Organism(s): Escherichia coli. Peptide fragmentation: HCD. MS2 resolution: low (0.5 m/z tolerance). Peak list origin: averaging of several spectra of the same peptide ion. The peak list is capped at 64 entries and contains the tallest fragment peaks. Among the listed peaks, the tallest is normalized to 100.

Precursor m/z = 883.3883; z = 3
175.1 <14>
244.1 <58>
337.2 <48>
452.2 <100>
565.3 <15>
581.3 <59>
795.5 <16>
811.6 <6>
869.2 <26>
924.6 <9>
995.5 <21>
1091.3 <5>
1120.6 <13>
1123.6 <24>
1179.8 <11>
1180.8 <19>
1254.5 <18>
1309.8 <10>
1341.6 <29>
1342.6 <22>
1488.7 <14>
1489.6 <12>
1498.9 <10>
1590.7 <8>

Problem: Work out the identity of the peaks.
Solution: y1+ at 175.1; y5+ at 581.3; y10+ at 1123.6; y11+ at 1254.5; y12+ at 1341.6; y13+ at 1488.7; y14++ at 795.5; y15++ at 869.2; b3+ at 337.2; b4+ at 452.2; b5+ at 565.3; y12+ M+1 at 1342.6; y13+ M+1 at 1489.6

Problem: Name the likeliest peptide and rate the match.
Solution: Q(-17.03)PQDIDTMFTFSMEGNNQPTAHR
Confidence in the match: 0.99
Other candidates: none